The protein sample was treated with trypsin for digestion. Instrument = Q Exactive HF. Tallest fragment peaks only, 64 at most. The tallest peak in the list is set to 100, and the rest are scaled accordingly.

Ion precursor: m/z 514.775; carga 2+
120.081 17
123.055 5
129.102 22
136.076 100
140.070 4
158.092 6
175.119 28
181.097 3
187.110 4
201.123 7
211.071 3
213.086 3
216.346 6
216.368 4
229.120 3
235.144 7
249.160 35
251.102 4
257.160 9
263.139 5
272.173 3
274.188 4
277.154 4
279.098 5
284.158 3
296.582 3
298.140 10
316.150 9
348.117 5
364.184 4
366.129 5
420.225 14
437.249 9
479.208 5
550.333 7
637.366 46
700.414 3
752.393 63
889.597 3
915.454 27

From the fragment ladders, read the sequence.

The precursor ion at m/z 514.775 carries charge 2+, so its neutral mass is 1027.535 Da.

From the C-terminus, the y series, with water plus one proton (19.018) as its origin:
y1 175.119: +156.101 = R
y2 274.188: +99.069 = V
y3 437.249: +163.061 = Y
y4 550.333: +113.084 = L/I
y5 637.366: +87.033 = S
y6 752.393: +115.027 = D
y7 915.454: +163.061 = Y
Interval from the last y ion to the full peptide (MH+): 113.09 = L/I

The b series goes from the N-terminus, and its starting value is a proton (1.007):
b2 277.154: +276.147 = a gap that could be L/I + Y
b4 479.208: +202.054 = a gap that could be D + S

The match is the peptide IYDSIYVR. Its calculated mass is 1027.534 Da. These steps cannot tell L from I.

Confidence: 0.99
Ion assignments:
  136.076 imm Y
  158.092 y1-NH3
  175.119 y1
  201.123 internal SI
  235.144 internal YV-CO
  249.160 a2
  251.102 internal YD-CO
  257.160 y2-NH3
  263.139 internal YV
  274.188 y2
  277.154 b2
  279.098 internal YD
  298.140 internal DSI-H2O
  316.150 internal DSI
  348.117 internal YDS-H2O
  364.184 a3
  366.129 internal YDS
  420.225 y3-NH3
  437.249 y3
  479.208 b4
  550.333 y4
  637.366 y5
  752.393 y6
  915.454 y7